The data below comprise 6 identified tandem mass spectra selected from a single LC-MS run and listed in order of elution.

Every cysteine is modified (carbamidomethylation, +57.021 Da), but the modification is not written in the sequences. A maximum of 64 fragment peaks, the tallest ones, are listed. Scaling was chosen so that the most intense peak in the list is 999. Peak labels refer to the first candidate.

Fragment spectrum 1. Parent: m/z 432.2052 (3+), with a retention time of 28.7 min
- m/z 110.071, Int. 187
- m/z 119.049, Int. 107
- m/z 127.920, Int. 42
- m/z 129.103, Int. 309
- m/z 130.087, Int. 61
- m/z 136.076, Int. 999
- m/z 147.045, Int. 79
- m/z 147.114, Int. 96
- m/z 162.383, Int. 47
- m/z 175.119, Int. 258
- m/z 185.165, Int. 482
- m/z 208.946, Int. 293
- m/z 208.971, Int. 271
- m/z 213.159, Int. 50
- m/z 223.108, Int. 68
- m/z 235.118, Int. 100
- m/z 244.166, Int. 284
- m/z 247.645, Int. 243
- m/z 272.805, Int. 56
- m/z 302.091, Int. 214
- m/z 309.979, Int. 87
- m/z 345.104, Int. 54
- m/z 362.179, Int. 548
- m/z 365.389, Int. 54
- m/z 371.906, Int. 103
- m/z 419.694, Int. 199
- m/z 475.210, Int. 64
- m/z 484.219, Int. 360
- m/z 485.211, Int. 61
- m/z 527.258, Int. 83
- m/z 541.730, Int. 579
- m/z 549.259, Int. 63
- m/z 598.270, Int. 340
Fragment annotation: 136.076 = imm. Y; 541.730 = y_8++; 362.179 = y_5++; 185.165 = a_2; 484.219 = y_7++; 598.270 = y_9++; 175.119 = y_1; 247.645 = y_3++; 419.694 = y_6++; 475.210 = y_7-H2O++; 345.104 = internal-N[+0.9840]ND; 213.159 = b_2
Putative peptide: VLDEN[+0.9840]NDYRR [0.90]; alternatively VLDENN[+0.9840]DYRR [0.05]
Molecular formula: C53H83N17O21 | Calculated monoisotopic mass: 1293.5949 Da | Error: -0.9 ppm | Intensity explained: 61% | Observed mass: 1293.594 Da | Stretches of unproven order: N6-D7, Y8-R9

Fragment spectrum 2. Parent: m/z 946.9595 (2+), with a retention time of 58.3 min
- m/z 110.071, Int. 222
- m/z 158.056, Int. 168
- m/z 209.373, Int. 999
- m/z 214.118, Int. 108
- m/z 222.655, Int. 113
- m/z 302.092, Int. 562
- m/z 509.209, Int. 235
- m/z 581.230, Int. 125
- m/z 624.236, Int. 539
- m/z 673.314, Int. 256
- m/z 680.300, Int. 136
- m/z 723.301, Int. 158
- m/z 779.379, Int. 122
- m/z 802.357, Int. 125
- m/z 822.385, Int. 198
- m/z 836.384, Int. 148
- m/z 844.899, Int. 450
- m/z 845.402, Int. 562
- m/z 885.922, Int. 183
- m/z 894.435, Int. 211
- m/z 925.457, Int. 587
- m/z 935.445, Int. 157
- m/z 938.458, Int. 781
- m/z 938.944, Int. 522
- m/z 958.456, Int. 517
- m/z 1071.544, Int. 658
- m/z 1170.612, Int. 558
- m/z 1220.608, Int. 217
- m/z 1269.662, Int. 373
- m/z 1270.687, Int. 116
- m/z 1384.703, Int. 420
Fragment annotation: 1071.544 = y_9; 845.402 = b_14++ iso1; 1170.612 = y_10; 624.236 = b_5; 958.456 = y_8; 844.899 = b_14++; 1384.703 = y_12; 1269.662 = y_11; 673.314 = y_6; 509.209 = b_4; 110.071 = imm. H; 1220.608 = b_10; 894.435 = b_15++; 822.385 = b_7; 885.922 = b_15-NH3++; 158.056 = b_1; 723.301 = b_6; 935.445 = b_8; 836.384 = b_14-NH3++; 802.357 = y_7; 779.379 = b_13-NH3++; 214.118 = internal-NV
Putative peptide: [+43.0058]-NVDHDVVIREPQENVS [0.85]
Molecular formula: C78H125N25O30 | Calculated monoisotopic mass: 1891.9024 Da | Error: +1.1 ppm | Intensity explained: 63% | Observed mass: 1891.904 Da | Stretches of unproven order: V2-H4, P11-N14

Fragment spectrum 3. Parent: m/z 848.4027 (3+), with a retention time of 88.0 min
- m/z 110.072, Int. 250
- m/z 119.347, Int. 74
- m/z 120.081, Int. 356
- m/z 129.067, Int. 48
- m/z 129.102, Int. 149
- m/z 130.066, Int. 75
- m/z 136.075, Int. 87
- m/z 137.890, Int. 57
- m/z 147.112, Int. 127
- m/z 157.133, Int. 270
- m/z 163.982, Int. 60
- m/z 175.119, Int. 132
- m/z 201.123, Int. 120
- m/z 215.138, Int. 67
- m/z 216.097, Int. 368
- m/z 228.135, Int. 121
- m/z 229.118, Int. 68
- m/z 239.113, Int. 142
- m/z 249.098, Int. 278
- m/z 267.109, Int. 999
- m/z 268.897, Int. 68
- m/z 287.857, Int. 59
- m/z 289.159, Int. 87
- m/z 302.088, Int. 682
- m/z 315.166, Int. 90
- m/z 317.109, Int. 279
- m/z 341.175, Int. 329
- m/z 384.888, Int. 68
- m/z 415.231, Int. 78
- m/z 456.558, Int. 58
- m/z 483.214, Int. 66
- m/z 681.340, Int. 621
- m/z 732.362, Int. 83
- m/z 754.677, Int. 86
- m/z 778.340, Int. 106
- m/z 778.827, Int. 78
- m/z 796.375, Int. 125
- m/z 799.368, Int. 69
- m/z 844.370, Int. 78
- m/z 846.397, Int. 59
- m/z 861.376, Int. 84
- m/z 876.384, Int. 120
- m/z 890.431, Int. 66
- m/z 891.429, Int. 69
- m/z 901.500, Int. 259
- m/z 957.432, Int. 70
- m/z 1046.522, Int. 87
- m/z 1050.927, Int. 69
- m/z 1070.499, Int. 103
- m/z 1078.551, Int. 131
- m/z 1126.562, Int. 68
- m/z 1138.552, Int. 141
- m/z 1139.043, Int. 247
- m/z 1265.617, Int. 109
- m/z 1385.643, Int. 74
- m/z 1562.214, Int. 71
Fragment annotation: 267.109 = b_2; 681.340 = y_6; 216.097 = internal-TN; 120.081 = imm. F; 341.175 = y_6++; 249.098 = b_2-H2O; 110.072 = imm. H; 239.113 = a_2; 1138.552 = y_21++; 175.119 = y_1; 796.375 = y_7; 228.135 = internal-NI; 201.123 = internal-LS; 136.075 = imm. Y; 957.432 = b_8; 229.118 = internal-DL
Putative peptide: HEPTYTDLLSGFGTNIDPSHGQR via the M+1 peak [0.90]
Molecular formula: C110H164N32O38 | Calculated monoisotopic mass: 2541.1884 Da | Intensity explained: 48% | Observed mass: 2542.186 Da (M+1 peak) | Stretches of unproven order: H1-E2, P3-L8, L9-I16, P18-Q22

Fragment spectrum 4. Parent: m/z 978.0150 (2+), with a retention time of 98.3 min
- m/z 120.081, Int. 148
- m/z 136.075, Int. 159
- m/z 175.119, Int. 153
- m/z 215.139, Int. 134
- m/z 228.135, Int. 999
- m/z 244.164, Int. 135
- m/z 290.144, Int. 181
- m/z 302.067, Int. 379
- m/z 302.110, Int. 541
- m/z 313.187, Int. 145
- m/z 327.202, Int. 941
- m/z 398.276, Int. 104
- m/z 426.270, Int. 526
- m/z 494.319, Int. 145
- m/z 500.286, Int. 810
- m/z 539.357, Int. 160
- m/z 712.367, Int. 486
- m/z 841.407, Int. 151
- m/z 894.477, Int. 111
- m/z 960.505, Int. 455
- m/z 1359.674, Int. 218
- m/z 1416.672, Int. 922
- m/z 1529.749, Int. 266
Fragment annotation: 228.135 = b_2; 327.202 = b_3; 1416.672 = y_13; 500.286 = y_4; 426.270 = b_4; 712.367 = y_6; 1529.749 = y_14; 1359.674 = y_12; 290.144 = y_2; 539.357 = b_5; 175.119 = y_1; 841.407 = y_7; 313.187 = internal-NVV; 398.276 = a_4
Putative peptide: LNVVLGGGTW[+3.9949]LEPDPIDR [0.85]
Molecular formula: C87H139N23O28 | Calculated monoisotopic mass: 1954.0160 Da | Error: -0.3 ppm | Intensity explained: 73% | Observed mass: 1954.015 Da | Stretches of unproven order: L1-N2, G7-L11, P13-D14, P15-I16

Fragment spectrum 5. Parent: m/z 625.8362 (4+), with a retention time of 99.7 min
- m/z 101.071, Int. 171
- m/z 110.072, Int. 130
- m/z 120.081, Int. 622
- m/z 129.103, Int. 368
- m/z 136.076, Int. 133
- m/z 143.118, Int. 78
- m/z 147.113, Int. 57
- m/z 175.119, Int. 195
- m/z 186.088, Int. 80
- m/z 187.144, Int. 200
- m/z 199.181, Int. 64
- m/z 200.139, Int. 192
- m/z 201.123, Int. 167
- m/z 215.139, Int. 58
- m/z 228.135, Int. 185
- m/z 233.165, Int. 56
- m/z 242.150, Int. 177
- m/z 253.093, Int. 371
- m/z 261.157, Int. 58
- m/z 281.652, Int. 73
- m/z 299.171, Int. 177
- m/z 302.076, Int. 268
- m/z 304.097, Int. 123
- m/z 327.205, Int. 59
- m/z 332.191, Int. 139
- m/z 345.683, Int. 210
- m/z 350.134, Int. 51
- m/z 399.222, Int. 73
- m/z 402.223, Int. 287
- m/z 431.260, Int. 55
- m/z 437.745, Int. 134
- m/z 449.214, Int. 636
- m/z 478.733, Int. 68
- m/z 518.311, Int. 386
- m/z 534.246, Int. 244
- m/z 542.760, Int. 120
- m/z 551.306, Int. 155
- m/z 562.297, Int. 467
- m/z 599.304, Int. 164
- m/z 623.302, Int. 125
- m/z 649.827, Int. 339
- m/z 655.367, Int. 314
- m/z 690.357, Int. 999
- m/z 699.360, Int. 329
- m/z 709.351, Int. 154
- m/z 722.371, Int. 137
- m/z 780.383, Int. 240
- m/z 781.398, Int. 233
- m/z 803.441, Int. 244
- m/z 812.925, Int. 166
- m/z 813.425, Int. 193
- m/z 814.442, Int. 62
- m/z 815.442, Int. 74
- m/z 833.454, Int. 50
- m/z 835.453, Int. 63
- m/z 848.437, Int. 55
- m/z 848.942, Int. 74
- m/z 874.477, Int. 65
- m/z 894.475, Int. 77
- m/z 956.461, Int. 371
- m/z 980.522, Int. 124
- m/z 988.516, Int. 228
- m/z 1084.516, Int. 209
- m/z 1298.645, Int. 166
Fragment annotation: 690.357 = b_6; 449.214 = b_4; 120.081 = imm. F; 562.297 = b_5; 518.311 = y_4; 956.461 = y_8; 253.093 = b_2; 649.827 = y_11++; 699.360 = y_12++; 655.367 = y_5; 402.223 = b_7++; 534.246 = y_9-NH3++; 803.441 = b_7; 988.516 = b_9; 345.683 = b_6++; 1084.516 = y_9; 187.144 = internal-TL-CO; 175.119 = y_1; 813.425 = y_14++ iso1; 200.139 = internal-NL-CO; 228.135 = internal-NL; 242.150 = internal-IQ; 299.171 = internal-IAN; 101.071 = imm. Q; 201.123 = internal-VT; 812.925 = y_14++; 1298.645 = y_11; 599.304 = y_10++; 551.306 = b_10++; 437.745 = b_8++; 110.072 = imm. H; 542.760 = y_9++; 186.088 = internal-AN; 848.942 = y_15++ iso1; 281.652 = b_5++; 478.733 = y_8++; 874.477 = b_8; 327.205 = internal-NLV; 215.139 = internal-TL; 848.437 = y_15++
Putative peptide: HDPVIQIANLVTLQGEDHPFVR via the M+2 peak [0.99]
Molecular formula: C112H176N32O33 | Calculated monoisotopic mass: 2497.3078 Da | Intensity explained: 77% | Observed mass: 2499.316 Da (M+2 peak) | Stretches of unproven order: H1-D2, P3-V4, G15-D17, P19-V21

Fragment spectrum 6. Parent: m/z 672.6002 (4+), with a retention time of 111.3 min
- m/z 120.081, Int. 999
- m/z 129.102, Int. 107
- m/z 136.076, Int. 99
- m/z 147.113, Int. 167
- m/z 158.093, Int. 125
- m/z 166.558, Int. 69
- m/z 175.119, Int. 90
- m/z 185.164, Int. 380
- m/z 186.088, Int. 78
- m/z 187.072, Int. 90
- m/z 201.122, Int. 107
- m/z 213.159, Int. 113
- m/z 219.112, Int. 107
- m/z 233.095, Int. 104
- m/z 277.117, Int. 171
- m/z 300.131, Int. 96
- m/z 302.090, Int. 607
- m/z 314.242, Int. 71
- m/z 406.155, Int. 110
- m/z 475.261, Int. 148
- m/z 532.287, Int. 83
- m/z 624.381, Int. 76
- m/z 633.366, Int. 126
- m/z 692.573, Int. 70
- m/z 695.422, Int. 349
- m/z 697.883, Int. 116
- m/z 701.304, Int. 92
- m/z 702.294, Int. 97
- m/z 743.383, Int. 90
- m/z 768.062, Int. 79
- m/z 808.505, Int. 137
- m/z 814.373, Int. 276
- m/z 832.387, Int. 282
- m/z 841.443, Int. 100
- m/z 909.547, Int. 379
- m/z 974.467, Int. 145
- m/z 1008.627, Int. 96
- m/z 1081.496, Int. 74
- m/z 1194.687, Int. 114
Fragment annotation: 120.081 = imm. F; 909.547 = y_8; 695.422 = y_6; 832.387 = b_7; 814.373 = b_7-H2O; 277.117 = internal-FE; 147.113 = y_1; 808.505 = y_7; 633.366 = y_12++; 158.093 = internal-AN-CO; 697.883 = y_13++; 1194.687 = y_11; 219.112 = internal-AF; 129.102 = y_1-H2O; 201.122 = internal-VT; 233.095 = a_2; 1008.627 = y_9; 187.072 = internal-GE; 186.088 = internal-AN; 624.381 = y_5
Putative peptide: EMSQKDILAFEEAGEVTIANHLLK via the M+1 peak [0.90]
Molecular formula: C118H192N30O39S | Calculated monoisotopic mass: 2685.3684 Da | Intensity explained: 61% | Observed mass: 2686.372 Da (M+1 peak) | Stretches of unproven order: E1-I7, L8-E11, G14-E15, N20-L23

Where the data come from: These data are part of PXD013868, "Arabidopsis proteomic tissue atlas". The sample was sourced from Arabidopsis thaliana. Tissues homogenized, trypsin digested; full proteome fractionated by hydrophilic strong anion exchange (24 fractions), phosphopeptides IMAC-enriched and basic RP fractionated; native SEC (Superose 6, 80 fractions); DDA on Q Exactive HF. Conditions of this sample: strain: Columbia-0; genotype: wild type. Enzymatic digestion was performed using trypsin. For these measurements the instrument was Q Exactive HF and fragmentation was done by HCD.